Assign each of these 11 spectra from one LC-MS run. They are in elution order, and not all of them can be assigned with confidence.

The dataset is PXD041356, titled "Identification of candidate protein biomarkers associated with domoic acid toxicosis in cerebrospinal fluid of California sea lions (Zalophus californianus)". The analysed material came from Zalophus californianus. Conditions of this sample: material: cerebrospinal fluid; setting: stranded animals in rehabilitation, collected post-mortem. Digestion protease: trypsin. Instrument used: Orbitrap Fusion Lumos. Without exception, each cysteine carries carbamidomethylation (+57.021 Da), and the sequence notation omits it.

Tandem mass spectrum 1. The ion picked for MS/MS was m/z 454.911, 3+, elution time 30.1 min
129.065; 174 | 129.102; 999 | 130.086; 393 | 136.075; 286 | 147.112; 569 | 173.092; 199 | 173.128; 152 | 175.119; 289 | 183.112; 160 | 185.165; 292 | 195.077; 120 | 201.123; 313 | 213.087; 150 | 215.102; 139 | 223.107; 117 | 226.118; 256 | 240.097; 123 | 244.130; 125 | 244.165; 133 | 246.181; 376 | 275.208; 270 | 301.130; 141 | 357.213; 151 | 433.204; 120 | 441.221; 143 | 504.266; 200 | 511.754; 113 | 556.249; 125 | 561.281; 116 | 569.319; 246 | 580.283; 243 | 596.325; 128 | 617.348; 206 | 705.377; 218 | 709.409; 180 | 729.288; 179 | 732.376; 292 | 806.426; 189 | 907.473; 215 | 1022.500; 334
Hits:
1. GAIVDTTTDVDKK: high
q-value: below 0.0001
From protein: Dehydrogenase/reductase SDR family member 7B (DHRS7B, A0A6J2FNR4)
Explained peaks: 147.11 [y1] | 275.21 [y2] | 705.38 [y6] | 806.43 [y7] | 907.47 [y8] | 1022.50 [y9] | 511.75 [y9++] | 561.28 [y10++] | 129.07 [b2] | 129.10 [y1-H2O] | 130.09 [y1-NH3]

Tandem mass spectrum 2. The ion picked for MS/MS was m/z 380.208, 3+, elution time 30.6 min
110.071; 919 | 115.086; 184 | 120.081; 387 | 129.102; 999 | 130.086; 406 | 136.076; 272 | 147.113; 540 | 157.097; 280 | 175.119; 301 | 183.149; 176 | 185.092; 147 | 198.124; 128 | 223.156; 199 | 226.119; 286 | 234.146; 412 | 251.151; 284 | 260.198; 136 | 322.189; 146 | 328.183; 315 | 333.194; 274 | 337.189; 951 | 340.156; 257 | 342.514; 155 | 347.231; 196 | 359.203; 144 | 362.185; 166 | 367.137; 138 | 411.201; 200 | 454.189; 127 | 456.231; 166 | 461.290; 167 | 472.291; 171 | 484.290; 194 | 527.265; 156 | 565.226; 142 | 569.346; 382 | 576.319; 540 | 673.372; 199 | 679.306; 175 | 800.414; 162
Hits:
1. LPQNAMHISK: high
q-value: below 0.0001
From protein: Enoyl-CoA delta isomerase 2 (ECI2, A0A6J2DRK7)
Explained peaks: 147.11 [y1] | 234.15 [y2] | 347.23 [y3] | 484.29 [y4] | 800.41 [y7] | 342.51 [y9+++] | 129.10 [y1-H2O] | 130.09 [y1-NH3] | 456.23 [y8-NH3++] | 183.15 [a2] | 411.20 [internal-PQNA] | 454.19 [internal-NAMH] | 679.31 [internal-PQNAMH] | 110.07 [immonium H]

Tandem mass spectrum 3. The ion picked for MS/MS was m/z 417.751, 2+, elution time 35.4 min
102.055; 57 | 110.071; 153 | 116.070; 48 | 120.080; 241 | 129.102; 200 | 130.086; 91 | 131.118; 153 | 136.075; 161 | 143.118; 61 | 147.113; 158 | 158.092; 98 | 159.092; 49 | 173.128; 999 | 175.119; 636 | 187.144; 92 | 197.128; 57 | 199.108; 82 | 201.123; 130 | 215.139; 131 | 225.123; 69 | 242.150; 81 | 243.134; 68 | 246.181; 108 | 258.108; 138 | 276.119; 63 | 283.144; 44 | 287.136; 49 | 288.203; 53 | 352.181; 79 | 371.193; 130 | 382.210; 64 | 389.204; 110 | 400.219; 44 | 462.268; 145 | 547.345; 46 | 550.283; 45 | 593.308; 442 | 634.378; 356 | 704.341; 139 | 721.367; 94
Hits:
1. TVSLSSLK: medium
2. VTSVSTLK: very low
The evidence is split between these peptides.
Explained peaks for the first candidate: 147.11 [y1] | 547.35 [y5] | 634.38 [y6] | 201.12 [b2] | 129.10 [y1-H2O] | 130.09 [y1-NH3] | 173.13 [a2]

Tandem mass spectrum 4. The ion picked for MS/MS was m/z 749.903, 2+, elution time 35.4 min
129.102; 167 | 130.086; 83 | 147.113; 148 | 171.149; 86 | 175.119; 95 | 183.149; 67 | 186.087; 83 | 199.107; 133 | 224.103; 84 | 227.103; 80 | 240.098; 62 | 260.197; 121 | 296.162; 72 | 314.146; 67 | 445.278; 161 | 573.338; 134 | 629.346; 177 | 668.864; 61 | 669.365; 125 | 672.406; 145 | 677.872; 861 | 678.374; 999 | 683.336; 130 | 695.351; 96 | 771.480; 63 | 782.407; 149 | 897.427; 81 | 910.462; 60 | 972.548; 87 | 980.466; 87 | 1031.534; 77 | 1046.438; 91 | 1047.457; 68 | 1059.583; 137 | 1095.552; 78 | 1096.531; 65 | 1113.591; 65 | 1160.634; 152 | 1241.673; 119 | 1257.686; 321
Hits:
1. GSPPTSSNVVQGQIK: high
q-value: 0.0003
From protein: WD repeat-containing protein 7 (WDR7, A0A6J2BMB9)
Explained peaks: 147.11 [y1] | 260.20 [y2] | 445.28 [y4] | 573.34 [y5] | 672.41 [y6] | 771.48 [y7] | 972.55 [y9] | 1059.58 [y10] | 1160.63 [y11] | 1257.69 [y12] | 629.35 [y12++] | 677.87 [y13++] | 129.10 [y1-H2O] | 130.09 [y1-NH3] | 668.86 [y13-H2O++] | 669.37 [y13-NH3++] | 224.10 [b3-H2O] | 186.09 [internal-QG] | 199.11 [internal-PT] | 296.16 [internal-PPT] | 314.15 [internal-QGQ] | 678.37 [y13++ 13C]

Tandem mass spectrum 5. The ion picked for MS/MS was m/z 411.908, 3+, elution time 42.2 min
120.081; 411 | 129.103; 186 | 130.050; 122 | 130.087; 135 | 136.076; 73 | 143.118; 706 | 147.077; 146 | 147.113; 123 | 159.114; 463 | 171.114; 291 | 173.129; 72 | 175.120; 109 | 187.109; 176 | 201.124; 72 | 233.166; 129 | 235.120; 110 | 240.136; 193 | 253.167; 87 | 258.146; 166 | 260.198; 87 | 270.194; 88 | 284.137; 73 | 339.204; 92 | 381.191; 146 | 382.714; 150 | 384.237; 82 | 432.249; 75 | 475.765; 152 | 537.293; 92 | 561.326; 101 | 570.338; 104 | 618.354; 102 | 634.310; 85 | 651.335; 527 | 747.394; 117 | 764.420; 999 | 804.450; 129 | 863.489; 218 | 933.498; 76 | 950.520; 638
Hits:
1. LGISVLNRPHQ: high
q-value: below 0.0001
From protein: Transmembrane protein 14C (LOC113927637, A0A6J2DSG6)
Explained peaks: 147.08 [y1] | 284.14 [y2] | 381.19 [y3] | 537.29 [y4] | 651.34 [y5] | 764.42 [y6] | 382.71 [y6++] | 863.49 [y7] | 432.25 [y7++] | 950.52 [y8] | 475.77 [y8++] | 171.11 [b2] | 130.05 [y1-NH3] | 634.31 [y5-NH3] | 747.39 [y6-NH3] | 933.50 [y8-NH3] | 143.12 [a2] | 159.11 [internal-SV-CO] | 173.13 [internal-IS-CO] | 187.11 [internal-SV] | 201.12 [internal-IS] | 235.12 [internal-PH] | 240.14 [internal-GIS-H2O] | 258.15 [internal-GIS] | 384.24 [internal-LNR]

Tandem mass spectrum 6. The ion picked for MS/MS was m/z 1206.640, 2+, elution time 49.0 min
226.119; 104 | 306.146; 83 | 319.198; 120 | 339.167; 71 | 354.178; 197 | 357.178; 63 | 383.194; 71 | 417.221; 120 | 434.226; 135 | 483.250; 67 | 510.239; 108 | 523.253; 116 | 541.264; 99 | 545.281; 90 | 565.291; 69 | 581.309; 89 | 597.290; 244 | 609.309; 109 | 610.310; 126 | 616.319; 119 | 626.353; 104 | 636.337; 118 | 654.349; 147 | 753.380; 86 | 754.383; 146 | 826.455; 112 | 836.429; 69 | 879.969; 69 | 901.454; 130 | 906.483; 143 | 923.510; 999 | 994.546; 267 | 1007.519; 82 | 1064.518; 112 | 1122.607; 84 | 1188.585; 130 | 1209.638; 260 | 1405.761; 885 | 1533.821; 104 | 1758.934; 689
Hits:
1. LPSPTSAPQQPVSQAPPLAQGQGR: fairly high
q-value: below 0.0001
From protein: Synapsin-1 (SYN1, A0A6J2E2W3)
Explained peaks: 417.22 [y4] | 545.28 [y5] | 616.32 [y6] | 826.46 [y8] | 923.51 [y9] | 994.55 [y10] | 1122.61 [y11] | 1209.64 [y12] | 1405.76 [y14] | 1533.82 [y15] | 1758.93 [y17] | 879.97 [y17++] | 654.35 [b7] | 1007.52 [b10] | 906.48 [y9-NH3] | 636.34 [b7-H2O] | 626.35 [a7] | 226.12 [internal-PQ] | 354.18 [internal-PQQ] | 357.18 [internal-PTSA] | 383.19 [internal-PSPT] | 541.26 [internal-PSPTSA]

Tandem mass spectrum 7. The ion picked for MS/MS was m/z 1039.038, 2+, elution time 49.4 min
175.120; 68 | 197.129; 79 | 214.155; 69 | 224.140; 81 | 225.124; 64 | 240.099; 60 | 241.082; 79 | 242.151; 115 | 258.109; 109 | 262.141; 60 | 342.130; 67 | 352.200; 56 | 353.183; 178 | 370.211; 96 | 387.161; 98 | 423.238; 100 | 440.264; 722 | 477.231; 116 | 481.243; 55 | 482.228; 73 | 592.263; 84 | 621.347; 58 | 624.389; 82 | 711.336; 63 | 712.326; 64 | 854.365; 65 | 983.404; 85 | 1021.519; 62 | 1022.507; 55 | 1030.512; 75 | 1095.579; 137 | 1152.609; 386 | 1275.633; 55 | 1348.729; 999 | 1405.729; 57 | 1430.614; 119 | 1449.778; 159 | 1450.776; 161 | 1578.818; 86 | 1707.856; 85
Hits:
1. QLQEETPVGGPSTEALPPAR: high
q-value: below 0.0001
From protein: NADH dehydrogenase [ubiquinone] 1 beta subcomplex subunit 9 (NDUFB9, A0A6J2F6S5)
Explained peaks: 175.12 [y1] | 440.26 [y4] | 624.39 [y6] | 1095.58 [y11] | 1152.61 [y12] | 1348.73 [y14] | 1449.78 [y15] | 1578.82 [y16] | 1707.86 [y17] | 242.15 [b2] | 370.21 [b3] | 423.24 [y4-NH3] | 224.14 [b2-H2O] | 225.12 [b2-NH3] | 352.20 [b3-H2O] | 353.18 [b3-NH3] | 481.24 [b4-H2O] | 482.23 [b4-NH3] | 711.34 [b6-H2O] | 214.16 [a2] | 197.13 [internal-PV] | 240.10 [internal-QE-H2O] | 258.11 [internal-QE] | 1450.78 [y15 13C]
Apparently also in the isolation window: ILNNGHSFNVEFDDSQDK (2+), giving 262.14 [y2] | 477.23 [y4] | 592.26 [y5] | 983.40 [y8] | 1430.61 [y12]

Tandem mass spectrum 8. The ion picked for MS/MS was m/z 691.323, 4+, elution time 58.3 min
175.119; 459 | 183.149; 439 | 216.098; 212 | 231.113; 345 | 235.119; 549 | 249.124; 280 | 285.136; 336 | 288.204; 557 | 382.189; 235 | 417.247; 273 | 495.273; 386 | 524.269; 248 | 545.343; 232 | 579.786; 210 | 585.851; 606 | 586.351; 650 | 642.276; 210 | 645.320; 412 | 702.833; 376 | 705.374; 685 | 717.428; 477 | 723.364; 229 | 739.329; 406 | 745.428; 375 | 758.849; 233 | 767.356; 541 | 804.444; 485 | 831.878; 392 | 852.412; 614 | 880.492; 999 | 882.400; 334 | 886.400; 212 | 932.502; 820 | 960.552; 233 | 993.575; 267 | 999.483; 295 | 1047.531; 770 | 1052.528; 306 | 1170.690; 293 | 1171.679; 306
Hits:
1. IPHFPMEFTEEDNQDGAVCKEIR: high
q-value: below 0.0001
From protein: Clusterin (CLU, A0A6J2DAG9)
Explained peaks: 175.12 [y1] | 288.20 [y2] | 417.25 [y3] | 545.34 [y4] | 705.37 [y5] | 804.44 [y6] | 932.50 [y8] | 1047.53 [y9] | 524.27 [y9++] | 645.32 [y11++] | 702.83 [y12++] | 767.36 [y13++] | 831.88 [y14++] | 882.40 [y15++] | 495.27 [b4] | 723.36 [b6] | 852.41 [b7] | 999.48 [b8] | 579.79 [y10-NH3++] | 758.85 [y13-NH3++] | 183.15 [a2] | 231.11 [internal-FT-H2O] | 235.12 [internal-PH] | 249.12 [internal-FT] | 285.14 [internal-HF] | 382.19 [internal-PHF] | 739.33 [internal-PHFPME]

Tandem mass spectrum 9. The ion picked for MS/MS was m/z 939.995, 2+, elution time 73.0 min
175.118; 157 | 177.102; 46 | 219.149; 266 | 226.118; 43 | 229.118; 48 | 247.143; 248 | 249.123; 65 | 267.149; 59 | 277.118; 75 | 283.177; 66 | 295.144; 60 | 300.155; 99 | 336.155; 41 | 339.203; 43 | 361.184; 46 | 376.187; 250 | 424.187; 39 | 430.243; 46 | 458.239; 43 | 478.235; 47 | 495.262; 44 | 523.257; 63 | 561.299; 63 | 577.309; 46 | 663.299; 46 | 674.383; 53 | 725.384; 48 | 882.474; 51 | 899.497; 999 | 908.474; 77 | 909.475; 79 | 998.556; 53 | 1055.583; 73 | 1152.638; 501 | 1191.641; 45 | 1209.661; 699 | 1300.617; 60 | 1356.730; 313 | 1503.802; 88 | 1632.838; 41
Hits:
1. FVEFFGPGVPQLSIADR: high
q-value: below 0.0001
From protein: Cytoplasmic aconitate hydratase (ACO1, A0A6J2EX75)
Explained peaks: 175.12 [y1] | 361.18 [y3] | 561.30 [y5] | 674.38 [y6] | 899.50 [y8] | 998.56 [y9] | 1055.58 [y10] | 1152.64 [y11] | 1209.66 [y12] | 1356.73 [y13] | 1503.80 [y14] | 1632.84 [y15] | 247.14 [b2] | 376.19 [b3] | 523.26 [b4] | 882.47 [y8-NH3] | 1191.64 [y12-H2O] | 219.15 [a2] | 495.26 [a4] | 226.12 [internal-PQ] | 229.12 [internal-VE] | 249.12 [internal-EF-CO] | 267.15 [internal-FF-CO] | 277.12 [internal-EF] | 295.14 [internal-FF] | 300.16 [internal-IAD] | 339.20 [internal-PQL] | 424.19 [internal-EFF]

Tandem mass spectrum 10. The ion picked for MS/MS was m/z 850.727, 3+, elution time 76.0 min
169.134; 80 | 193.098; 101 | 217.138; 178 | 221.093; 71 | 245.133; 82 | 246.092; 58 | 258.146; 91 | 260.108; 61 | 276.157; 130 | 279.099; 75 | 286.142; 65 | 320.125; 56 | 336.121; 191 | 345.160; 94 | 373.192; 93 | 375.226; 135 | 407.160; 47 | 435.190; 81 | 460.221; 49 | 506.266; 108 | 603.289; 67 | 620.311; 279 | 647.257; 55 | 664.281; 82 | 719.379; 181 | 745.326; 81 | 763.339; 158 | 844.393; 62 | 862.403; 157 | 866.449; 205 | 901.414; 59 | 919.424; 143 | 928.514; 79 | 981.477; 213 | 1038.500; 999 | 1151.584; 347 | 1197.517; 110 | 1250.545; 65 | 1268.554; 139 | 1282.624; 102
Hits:
1. IMQSSSEVGYDAMLGDFVNMVEK: high
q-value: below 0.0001
Explained peaks: 276.16 [y2] | 375.23 [y3] | 506.27 [y4] | 620.31 [y5] | 719.38 [y6] | 866.45 [y7] | 981.48 [y8] | 1038.50 [y9] | 1151.58 [y10] | 1282.62 [y11] | 245.13 [b2] | 373.19 [b3] | 460.22 [b4] | 763.34 [b7] | 862.40 [b8] | 919.42 [b9] | 1197.52 [b11] | 1268.55 [b12] | 258.15 [y2-H2O] | 603.29 [y5-NH3] | 745.33 [b7-H2O] | 844.39 [b8-H2O] | 901.41 [b9-H2O] | 1250.55 [b12-H2O] | 217.14 [a2] | 193.10 [internal-GY-CO] | 221.09 [internal-GY] | 246.09 [internal-NM] | 260.11 [internal-MQ] | 279.10 [internal-YD] | 286.14 [internal-EVG] | 320.13 [internal-GDF] | 336.12 [internal-GYD] | 345.16 [internal-VNM] | 407.16 [internal-GYDA] | 435.19 [internal-VGYD]

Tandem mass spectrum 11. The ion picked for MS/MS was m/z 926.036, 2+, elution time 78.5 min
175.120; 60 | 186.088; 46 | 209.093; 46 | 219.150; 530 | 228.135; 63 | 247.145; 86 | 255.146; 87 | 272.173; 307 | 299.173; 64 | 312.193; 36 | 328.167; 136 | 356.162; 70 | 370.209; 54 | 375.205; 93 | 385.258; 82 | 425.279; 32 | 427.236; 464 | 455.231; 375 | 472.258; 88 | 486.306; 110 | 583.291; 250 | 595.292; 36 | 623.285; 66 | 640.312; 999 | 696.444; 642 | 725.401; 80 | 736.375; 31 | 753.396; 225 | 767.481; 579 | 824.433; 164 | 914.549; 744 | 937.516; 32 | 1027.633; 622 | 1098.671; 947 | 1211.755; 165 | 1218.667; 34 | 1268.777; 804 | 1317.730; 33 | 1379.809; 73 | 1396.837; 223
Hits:
1. (pyro)-QPFVQGLALFAPITLPR: high
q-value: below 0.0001
From protein: Angiotensinogen (AGT, A0A6J2D9B9)
Explained peaks: 175.12 [y1] | 272.17 [y2] | 385.26 [y3] | 486.31 [y4] | 696.44 [y6] | 767.48 [y7] | 914.55 [y8] | 1027.63 [y9] | 1098.67 [y10] | 1211.76 [y11] | 1268.78 [y12] | 1396.84 [y13] | 209.09 [b2] | 356.16 [b3] | 455.23 [b4] | 583.29 [b5] | 640.31 [b6] | 753.40 [b7] | 824.43 [b8] | 937.52 [b9] | 255.15 [y2-NH3] | 1379.81 [y13-NH3] | 623.29 [b6-NH3] | 736.38 [b7-NH3] | 328.17 [a3] | 427.24 [a4] | 725.40 [a7] | 186.09 [internal-QG] | 219.15 [internal-FV-CO] | 228.14 [internal-VQ] | 247.15 [internal-FV] | 299.17 [internal-QGL] | 312.19 [internal-PIT] | 370.21 [internal-QGLA] | 375.21 [internal-FVQ] | 425.28 [internal-PITL] | 472.26 [internal-PFVQ]